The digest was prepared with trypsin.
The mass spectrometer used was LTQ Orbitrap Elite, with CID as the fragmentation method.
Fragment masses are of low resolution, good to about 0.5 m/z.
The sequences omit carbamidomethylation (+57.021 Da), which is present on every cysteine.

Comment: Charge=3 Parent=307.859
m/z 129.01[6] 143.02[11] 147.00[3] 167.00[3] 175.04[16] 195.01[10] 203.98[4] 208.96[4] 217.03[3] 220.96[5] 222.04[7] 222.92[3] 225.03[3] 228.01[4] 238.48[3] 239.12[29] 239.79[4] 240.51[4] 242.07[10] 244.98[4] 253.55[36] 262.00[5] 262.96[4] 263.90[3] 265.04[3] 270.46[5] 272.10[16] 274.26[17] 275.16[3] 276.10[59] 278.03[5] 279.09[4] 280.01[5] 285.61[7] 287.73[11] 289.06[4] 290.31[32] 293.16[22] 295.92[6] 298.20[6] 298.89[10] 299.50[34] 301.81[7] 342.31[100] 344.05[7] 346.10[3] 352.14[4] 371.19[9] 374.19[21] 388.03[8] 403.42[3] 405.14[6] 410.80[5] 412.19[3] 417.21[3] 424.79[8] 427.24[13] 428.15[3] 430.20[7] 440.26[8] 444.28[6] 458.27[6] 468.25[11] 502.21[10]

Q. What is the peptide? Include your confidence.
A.
1. THPGLLKR: good

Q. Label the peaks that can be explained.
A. y1 (175.04), b2 (239.12), b5++ (253.55), y6++ (342.31), b7++ (374.19)